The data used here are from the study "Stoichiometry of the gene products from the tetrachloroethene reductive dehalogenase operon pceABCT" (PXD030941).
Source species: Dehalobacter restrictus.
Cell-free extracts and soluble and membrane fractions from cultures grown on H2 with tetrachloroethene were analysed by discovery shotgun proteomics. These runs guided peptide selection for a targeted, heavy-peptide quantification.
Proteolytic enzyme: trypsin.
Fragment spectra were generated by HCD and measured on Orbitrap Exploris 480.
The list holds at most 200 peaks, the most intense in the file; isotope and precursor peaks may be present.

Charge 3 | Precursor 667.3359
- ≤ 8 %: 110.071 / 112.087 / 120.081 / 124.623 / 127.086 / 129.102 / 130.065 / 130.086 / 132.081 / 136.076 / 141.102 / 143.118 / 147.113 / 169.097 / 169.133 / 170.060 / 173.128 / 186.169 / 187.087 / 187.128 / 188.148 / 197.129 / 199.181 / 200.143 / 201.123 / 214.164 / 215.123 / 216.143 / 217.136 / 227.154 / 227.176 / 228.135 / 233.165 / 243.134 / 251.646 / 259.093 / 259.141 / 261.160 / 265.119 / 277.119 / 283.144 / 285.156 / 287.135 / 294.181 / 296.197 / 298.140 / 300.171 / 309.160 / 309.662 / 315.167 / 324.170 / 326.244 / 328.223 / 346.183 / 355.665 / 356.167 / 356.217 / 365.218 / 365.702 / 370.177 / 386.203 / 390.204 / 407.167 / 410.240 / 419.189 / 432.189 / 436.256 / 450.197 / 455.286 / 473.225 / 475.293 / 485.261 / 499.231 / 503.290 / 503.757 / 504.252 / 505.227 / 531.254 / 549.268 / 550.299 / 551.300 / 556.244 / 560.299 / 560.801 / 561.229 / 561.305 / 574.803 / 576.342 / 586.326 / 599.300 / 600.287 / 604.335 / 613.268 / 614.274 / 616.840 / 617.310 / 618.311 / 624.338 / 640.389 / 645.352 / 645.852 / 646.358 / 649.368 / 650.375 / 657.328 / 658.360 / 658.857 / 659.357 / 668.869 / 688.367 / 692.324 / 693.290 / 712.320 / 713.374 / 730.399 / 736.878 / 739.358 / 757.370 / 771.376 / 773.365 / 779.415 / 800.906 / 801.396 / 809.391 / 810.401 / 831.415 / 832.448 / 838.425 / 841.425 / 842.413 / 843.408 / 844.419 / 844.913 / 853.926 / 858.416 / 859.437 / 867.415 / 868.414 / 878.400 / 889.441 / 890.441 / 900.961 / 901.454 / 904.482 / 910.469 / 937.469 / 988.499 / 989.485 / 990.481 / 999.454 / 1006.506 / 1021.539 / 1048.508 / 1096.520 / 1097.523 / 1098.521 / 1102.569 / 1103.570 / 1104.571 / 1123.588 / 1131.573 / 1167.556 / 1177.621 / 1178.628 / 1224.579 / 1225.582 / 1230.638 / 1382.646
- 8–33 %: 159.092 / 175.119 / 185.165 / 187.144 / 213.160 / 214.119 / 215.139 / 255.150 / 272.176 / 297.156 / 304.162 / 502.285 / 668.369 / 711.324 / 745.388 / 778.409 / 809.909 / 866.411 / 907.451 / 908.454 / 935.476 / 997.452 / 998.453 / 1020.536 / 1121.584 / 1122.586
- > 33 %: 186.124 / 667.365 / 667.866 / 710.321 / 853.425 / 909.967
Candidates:
  VLLEYGTGAVMGVPGHDER (0.99)
Mass error: +1.3 ppm
Source protein: Leucine--tRNA ligase (leuS, A0A857DHK9)
Taxon: Dehalobacter restrictus
Observed mass: 1998.986 Da
Termini: one end was not made by the enzyme
Order not shown by the fragments: V1-L2, G6-T7
Ion assignments:
110.071: Imm-H
112.087: Imm-R-NH3
136.076: Imm-Y
175.119: y1
185.165: a2
186.169: a2 isotope
213.160: b2
214.164: b2 isotope
228.135: int(GAV)
287.135: y2-NH3
304.162: y2
326.244: b3
355.665: y6 2+
356.167: y6 2+ isotope
356.217: int(LLE)
407.167: int(PGHD)
419.189: y3
455.286: b4
499.231: y9 2+
556.244: y4
613.268: y5
614.274: y5 isotope
693.290: y6-NH3
710.321: y6
711.324: y6 isotope
773.365: y15 2+
809.391: y7
810.401: y7 isotope
866.411: y8
867.415: y8 isotope
868.414: y8 2nd isotope
904.482: b9
997.452: y9
998.453: y9 isotope
999.454: y9 2nd isotope
1096.520: y10
1097.523: y10 isotope
1098.521: y10 2nd isotope
1167.556: y11
1224.579: y12
1225.582: y12 isotope
1382.646: y14